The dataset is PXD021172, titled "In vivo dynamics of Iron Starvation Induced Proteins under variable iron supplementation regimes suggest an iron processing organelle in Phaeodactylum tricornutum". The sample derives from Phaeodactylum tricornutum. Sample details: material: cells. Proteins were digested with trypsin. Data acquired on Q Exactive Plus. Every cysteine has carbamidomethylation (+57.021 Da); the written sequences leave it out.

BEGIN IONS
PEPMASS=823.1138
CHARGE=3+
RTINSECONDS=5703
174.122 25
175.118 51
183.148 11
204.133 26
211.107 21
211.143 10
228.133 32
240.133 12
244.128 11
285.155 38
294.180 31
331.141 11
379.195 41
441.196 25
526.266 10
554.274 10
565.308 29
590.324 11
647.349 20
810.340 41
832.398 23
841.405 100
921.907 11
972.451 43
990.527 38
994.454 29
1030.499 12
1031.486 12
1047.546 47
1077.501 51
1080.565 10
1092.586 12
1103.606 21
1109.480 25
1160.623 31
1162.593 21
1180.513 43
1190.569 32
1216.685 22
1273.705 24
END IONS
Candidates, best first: unassigned
Measured neutral mass: 2466.320 Da